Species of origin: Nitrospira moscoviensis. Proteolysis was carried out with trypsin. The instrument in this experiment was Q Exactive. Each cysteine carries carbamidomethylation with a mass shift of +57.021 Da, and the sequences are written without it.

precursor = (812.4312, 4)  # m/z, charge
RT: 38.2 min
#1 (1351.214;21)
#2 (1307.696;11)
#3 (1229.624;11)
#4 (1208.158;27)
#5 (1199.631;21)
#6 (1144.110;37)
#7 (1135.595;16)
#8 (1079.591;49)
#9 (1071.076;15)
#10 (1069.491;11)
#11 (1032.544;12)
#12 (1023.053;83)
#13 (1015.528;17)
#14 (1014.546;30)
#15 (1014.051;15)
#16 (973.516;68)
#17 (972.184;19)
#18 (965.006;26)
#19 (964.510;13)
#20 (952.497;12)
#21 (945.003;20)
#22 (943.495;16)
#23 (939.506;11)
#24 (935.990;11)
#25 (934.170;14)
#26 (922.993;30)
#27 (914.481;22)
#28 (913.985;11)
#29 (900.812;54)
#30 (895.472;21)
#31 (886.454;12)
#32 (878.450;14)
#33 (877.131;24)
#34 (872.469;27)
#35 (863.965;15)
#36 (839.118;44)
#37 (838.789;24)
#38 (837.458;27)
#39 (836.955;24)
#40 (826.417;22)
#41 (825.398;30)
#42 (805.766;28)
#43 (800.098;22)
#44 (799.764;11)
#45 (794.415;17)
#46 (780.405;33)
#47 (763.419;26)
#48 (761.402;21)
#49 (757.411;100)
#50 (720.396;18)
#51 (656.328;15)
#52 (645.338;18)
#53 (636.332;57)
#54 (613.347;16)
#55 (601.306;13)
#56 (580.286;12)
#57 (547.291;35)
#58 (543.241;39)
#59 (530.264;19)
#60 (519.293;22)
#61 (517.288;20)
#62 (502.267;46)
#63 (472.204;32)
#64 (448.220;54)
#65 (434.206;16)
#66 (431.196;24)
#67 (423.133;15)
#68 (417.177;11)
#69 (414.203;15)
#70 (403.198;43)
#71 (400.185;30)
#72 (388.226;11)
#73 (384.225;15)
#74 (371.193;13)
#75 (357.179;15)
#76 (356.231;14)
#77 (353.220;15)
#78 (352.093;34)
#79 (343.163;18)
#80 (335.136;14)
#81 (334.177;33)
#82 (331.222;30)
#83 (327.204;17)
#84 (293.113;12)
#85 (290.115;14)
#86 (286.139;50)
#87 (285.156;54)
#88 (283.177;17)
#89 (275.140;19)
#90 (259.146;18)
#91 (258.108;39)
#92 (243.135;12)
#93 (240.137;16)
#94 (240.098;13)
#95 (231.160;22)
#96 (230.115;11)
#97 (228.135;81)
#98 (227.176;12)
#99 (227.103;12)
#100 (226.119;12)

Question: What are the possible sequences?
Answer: YGINVADVQEIVTTAIGGRPATQVFEGERR [99%]

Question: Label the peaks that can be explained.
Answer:
- int IN, 228.14
- int TQ, 230.12
- int QE-H2O, 240.10
- int EI, 243.14
- int QE, 258.11
- y4++, 259.15
- int GIN, 285.16
- int VAD, 286.14
- int INV, 327.20
- y2, 331.22
- b3, 334.18
- int DVQ, 343.16
- int VQE, 357.18
- int QEI, 371.19
- int GINV, 384.23
- int NVAD, 400.19
- int ADVQ, 414.20
- b4-NH3, 431.20
- b4, 448.22
- int DVQE, 472.20
- y4, 517.29
- a5, 519.29
- b5-NH3, 530.26
- b5, 547.29
- b6-NH3, 601.31
- y11-H2O++, 636.33
- y11++, 645.34
- y28++++, 757.41
- y14++, 780.41
- y22+++, 805.77
- y15++, 836.96
- y15++ 13C, 837.46
- y23+++, 838.79
- y23+++ 13C, 839.12
- y16-NH3++, 863.97
- y16++, 872.47
- y24+++, 877.13
- y25+++, 900.81
- y17-H2O++, 913.99
- y17-NH3++, 914.48
- y17++, 922.99
- y18-H2O++, 964.51
- y18-NH3++, 965.01
- y18++, 973.52
- y19-H2O++, 1014.05
- y19-NH3++, 1014.55
- y19++, 1023.05
- y20-NH3++, 1071.08
- y20++, 1079.59
- y21-NH3++, 1135.60
- y21++, 1144.11
- y22-NH3++, 1199.63